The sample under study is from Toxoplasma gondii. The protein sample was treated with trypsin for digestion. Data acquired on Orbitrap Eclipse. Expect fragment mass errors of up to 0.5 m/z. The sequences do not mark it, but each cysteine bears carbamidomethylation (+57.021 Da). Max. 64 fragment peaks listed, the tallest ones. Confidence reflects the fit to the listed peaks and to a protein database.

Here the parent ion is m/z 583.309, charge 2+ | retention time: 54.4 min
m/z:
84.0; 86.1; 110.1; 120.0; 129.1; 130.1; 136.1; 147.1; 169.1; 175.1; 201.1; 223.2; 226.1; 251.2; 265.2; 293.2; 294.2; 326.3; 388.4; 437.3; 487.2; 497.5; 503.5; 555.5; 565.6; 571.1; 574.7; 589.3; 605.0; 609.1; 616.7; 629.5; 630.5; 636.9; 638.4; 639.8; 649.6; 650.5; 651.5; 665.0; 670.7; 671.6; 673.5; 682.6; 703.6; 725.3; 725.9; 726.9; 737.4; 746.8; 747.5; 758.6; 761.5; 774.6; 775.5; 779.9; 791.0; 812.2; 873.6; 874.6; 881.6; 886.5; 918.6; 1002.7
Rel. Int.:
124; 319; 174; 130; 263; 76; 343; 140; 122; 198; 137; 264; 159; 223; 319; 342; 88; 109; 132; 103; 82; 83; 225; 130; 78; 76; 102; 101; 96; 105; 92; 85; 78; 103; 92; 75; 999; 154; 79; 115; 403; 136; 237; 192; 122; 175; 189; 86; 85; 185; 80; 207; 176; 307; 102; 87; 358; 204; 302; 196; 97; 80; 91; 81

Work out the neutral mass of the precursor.
The neutral mass is 1164.603 Da, from (m/z − 1.00728) × 2.

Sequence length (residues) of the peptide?
Its length is 11 residues.

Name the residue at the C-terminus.
Lysine, i.e. K.

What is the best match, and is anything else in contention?
* YEVTGIDLGAK: 0.99

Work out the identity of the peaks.
86.1 L/I immonium; 147.1 y1; 265.2 a2; 293.2 b2; 388.4 y4; 503.5 y5; 574.7 p-H2O++; 673.5 y7; 774.6 y8; 775.5 y8 isotope; 873.6 y9; 874.6 y9 isotope; 1002.7 y10

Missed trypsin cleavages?
It has none.

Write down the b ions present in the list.
b2.

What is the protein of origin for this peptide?
Transmembrane protein (TGME49_226580, S8G616), residues 277 to 287.